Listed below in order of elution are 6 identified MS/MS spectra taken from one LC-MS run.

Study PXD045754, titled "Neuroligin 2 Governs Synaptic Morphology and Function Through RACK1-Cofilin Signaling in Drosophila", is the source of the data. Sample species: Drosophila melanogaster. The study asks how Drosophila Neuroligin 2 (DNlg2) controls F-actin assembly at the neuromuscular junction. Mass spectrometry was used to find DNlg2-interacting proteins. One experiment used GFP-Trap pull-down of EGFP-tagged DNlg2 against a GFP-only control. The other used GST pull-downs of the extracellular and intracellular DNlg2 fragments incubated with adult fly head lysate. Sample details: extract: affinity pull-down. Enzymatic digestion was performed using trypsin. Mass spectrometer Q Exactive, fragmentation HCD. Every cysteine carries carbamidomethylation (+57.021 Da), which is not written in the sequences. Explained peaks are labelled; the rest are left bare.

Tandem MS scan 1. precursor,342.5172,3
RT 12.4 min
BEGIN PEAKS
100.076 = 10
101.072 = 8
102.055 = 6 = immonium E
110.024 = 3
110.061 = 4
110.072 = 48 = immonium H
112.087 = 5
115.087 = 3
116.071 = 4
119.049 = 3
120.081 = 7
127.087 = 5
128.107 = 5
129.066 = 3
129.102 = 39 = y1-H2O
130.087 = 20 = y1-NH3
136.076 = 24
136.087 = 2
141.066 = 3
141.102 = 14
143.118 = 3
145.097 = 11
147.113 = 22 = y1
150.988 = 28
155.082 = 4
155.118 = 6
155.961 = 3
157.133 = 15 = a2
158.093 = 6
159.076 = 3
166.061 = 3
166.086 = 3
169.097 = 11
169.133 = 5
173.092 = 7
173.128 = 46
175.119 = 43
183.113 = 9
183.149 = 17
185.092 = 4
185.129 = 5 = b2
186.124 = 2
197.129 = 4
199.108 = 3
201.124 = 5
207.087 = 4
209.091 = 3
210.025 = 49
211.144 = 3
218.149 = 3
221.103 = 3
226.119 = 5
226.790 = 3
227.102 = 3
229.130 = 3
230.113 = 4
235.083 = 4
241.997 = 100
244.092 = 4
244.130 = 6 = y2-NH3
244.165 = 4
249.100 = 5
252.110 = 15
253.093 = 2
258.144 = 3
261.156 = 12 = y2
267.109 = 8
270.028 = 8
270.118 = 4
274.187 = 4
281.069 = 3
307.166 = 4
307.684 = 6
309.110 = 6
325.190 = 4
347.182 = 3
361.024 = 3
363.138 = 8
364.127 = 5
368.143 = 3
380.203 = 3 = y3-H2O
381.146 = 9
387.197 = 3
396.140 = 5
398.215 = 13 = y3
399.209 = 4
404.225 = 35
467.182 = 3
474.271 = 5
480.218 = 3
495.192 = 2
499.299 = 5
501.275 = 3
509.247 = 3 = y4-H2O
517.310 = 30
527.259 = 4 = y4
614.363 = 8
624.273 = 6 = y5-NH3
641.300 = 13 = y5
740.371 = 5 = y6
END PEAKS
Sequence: LATVNEHNK
Assignment confidence: very high
Calculated monoisotopic mass: 1024.5302 Da
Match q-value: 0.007
Measured neutral mass: 1024.530 Da

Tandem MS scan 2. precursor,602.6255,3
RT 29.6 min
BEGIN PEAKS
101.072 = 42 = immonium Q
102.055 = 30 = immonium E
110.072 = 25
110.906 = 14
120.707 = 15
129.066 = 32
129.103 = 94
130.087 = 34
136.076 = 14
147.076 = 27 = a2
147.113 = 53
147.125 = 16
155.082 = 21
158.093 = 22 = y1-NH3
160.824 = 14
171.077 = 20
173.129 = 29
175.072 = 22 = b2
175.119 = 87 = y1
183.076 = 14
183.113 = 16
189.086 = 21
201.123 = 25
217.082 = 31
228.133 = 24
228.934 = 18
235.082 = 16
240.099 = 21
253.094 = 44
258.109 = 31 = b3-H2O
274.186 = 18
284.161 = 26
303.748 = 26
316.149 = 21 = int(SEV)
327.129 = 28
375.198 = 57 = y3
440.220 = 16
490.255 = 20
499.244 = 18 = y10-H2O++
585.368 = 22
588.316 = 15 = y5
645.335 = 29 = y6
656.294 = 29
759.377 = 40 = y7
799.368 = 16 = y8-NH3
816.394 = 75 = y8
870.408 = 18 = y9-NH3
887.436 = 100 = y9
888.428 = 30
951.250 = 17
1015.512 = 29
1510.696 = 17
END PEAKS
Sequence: SSTSLSEVQAGNGNVAER
Assignment confidence: high
Calculated monoisotopic mass: 1804.8551 Da
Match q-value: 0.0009
Measured neutral mass: 1804.855 Da

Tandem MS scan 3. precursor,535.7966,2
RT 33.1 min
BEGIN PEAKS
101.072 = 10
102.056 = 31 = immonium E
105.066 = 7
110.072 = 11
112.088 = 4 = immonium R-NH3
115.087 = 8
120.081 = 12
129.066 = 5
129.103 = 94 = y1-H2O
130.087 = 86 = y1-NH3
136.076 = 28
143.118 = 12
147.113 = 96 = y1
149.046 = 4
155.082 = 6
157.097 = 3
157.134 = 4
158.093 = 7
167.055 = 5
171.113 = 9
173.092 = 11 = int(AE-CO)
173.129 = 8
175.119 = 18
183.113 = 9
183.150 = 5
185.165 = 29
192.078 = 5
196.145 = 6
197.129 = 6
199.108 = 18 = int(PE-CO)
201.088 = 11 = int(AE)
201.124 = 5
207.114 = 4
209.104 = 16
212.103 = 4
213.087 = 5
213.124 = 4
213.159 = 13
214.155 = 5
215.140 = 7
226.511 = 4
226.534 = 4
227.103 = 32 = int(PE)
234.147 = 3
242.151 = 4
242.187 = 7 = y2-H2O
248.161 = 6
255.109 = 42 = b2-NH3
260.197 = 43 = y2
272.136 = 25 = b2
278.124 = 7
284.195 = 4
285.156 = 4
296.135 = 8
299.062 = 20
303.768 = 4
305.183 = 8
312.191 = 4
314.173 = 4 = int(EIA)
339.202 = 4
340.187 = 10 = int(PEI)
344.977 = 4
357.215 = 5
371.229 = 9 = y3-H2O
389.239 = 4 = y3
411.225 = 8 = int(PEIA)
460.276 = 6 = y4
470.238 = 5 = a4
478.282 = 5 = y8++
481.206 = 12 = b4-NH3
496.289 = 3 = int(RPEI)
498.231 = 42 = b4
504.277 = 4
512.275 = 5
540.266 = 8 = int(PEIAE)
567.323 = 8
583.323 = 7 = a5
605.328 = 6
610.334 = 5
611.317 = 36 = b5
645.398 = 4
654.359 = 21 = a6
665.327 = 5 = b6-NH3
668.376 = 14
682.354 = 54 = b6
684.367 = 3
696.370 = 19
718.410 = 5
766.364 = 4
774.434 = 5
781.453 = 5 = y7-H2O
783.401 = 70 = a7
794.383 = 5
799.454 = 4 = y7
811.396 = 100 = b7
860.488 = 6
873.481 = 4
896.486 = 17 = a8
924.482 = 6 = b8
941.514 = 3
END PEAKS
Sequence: DRPEIAELK
Assignment confidence: very high
Calculated monoisotopic mass: 1069.5768 Da
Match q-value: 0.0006
Measured neutral mass: 1069.579 Da

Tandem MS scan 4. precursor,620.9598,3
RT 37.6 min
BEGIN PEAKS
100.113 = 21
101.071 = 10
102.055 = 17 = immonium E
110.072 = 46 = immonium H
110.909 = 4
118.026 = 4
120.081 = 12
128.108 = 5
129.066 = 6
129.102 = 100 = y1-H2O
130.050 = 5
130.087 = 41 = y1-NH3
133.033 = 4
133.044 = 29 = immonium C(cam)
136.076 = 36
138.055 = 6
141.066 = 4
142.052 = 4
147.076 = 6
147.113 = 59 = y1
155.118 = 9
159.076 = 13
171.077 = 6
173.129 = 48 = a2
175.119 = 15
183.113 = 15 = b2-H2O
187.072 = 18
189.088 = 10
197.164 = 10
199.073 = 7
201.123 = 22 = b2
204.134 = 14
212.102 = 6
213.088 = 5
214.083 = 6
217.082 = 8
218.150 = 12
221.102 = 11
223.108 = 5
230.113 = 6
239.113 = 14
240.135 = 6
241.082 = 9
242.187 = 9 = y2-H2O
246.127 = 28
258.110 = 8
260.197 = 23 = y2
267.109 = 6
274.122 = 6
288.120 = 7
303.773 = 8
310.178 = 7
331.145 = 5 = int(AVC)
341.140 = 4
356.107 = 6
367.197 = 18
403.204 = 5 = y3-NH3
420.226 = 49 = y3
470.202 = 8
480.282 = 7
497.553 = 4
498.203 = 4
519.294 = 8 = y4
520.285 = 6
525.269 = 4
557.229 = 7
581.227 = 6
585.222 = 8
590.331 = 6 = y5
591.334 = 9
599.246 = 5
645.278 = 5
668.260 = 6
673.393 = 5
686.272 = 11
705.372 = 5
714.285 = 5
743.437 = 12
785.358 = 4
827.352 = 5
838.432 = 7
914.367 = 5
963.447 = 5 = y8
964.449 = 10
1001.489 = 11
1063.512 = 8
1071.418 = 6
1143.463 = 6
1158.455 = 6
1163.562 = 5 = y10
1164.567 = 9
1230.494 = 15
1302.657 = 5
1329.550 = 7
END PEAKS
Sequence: ISSSGEHTVEEDAVCLK
Assignment confidence: very high
Calculated monoisotopic mass: 1859.8571 Da
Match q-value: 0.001
Measured neutral mass: 1859.858 Da

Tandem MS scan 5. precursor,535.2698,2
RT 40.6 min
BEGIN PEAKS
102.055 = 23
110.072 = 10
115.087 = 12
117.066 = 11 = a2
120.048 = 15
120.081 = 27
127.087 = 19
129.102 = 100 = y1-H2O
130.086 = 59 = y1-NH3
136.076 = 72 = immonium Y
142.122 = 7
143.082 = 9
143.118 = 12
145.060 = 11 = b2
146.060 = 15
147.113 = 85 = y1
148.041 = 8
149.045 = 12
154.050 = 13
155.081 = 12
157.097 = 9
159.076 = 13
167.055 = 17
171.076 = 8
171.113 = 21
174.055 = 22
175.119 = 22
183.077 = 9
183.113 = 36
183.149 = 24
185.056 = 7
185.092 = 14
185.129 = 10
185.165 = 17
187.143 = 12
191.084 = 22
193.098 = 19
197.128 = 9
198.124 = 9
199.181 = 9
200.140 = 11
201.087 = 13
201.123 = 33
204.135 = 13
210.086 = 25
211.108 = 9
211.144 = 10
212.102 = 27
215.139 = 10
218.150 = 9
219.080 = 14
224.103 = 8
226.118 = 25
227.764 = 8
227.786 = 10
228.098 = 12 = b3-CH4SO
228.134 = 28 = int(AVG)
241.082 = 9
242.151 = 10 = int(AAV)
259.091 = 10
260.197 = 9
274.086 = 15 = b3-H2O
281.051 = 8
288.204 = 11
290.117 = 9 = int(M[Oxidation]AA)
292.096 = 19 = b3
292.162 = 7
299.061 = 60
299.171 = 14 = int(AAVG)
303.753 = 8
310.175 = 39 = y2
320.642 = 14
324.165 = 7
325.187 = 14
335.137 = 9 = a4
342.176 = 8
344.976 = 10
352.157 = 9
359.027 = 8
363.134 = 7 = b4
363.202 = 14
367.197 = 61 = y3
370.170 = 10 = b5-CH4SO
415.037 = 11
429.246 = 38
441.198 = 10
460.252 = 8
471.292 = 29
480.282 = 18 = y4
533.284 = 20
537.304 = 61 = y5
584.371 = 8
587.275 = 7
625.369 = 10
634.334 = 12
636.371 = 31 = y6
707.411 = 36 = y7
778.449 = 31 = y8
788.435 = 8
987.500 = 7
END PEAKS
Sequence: GSM[Oxidation]AAVGLGYK
Assignment confidence: very high
Calculated monoisotopic mass: 1068.5274 Da
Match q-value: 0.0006
Measured neutral mass: 1068.525 Da

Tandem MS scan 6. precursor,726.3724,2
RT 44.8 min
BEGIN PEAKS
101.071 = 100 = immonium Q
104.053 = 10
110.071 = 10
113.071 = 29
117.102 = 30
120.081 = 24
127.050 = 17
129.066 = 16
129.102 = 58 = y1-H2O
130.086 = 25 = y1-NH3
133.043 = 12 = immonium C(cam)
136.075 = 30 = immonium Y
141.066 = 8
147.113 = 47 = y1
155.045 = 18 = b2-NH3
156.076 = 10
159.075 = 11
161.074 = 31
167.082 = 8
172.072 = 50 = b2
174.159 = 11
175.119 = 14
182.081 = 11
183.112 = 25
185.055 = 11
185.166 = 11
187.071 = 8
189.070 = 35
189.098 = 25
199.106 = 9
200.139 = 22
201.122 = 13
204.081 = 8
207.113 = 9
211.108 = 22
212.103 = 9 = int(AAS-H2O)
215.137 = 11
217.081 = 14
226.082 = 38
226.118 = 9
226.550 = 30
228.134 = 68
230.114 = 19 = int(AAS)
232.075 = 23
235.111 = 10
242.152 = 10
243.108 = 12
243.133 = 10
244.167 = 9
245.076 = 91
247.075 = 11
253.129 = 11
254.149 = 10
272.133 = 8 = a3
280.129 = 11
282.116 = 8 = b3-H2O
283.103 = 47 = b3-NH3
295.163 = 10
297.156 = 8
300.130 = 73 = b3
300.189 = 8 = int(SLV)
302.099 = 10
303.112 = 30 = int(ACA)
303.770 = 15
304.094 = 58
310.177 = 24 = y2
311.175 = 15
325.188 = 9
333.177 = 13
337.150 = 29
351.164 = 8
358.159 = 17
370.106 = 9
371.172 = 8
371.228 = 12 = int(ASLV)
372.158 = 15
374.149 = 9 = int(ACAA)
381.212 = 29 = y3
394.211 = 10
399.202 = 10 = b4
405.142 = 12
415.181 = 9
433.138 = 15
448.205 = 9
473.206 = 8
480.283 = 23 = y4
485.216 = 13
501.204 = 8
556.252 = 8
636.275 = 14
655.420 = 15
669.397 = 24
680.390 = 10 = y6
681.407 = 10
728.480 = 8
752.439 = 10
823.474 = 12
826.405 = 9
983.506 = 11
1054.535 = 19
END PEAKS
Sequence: GNQVACAASLVAYK
Assignment confidence: very high
Calculated monoisotopic mass: 1450.7238 Da
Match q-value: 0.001
Measured neutral mass: 1450.730 Da